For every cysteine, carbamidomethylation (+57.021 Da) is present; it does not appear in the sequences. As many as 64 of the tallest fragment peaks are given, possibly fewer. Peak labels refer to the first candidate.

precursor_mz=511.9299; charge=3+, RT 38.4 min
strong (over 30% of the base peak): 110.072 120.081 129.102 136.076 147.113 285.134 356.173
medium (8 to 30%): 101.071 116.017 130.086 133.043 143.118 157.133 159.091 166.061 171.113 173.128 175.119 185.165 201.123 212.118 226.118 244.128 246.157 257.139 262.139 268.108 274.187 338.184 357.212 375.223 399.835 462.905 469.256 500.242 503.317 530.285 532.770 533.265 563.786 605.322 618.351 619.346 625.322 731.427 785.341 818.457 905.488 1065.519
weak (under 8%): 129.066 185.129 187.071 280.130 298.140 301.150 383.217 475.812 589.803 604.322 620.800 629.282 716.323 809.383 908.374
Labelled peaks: y1 +K (147.113) | y2 +D (262.139) | y3 +L (375.223) | y4 +K (503.317) | y5 +D (618.351) | y6 +I (731.427) | y7 +S (818.457) | y8 +S (905.488) | y9 +C (1065.519) | y9++ (533.265) | y10++ +I (589.803) | y11++ +A (625.322) | y12+++ +H (462.905) | b2 +FH (285.134) | b3 +A (356.173) | b4 +I (469.256) | b5 +C (629.282) | b6 +S (716.323) | y1-H2O (129.102) | y1-NH3 (130.086) | y2-H2O (244.128) | y3-H2O (357.212) | b7-H2O (785.341) | a2 (257.139) | internal-AI-CO (157.133) | internal-SI-CO (173.128) | internal-AI (185.129) | internal-SI (201.123) | immonium H (110.072) | immonium F (120.081) | immonium C(cam) (133.043)
Ranked matches:
1. FHAICSSIDKLDK 0.99
Modifications: only the fixed ones; Theoretical neutral mass: 1532.7657 Da; Bonds covered: 12 of 12; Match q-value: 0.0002; From protein: histidine--tRNA ligase (HARS2, A0ABI8ABX6); Residues: 257-269; Measured neutral mass: 1532.768 Da; Order not shown by the fragments: none

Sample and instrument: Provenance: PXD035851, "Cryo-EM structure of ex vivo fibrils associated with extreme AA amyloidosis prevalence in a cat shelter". The sample derives from Felis catus. Experimental condition: strain: domestic short hair; material: kidney; health: AA amyloidosis with renal failure; setting: animal shelter. Enzyme: trypsin. Acquired on Q Exactive with HCD.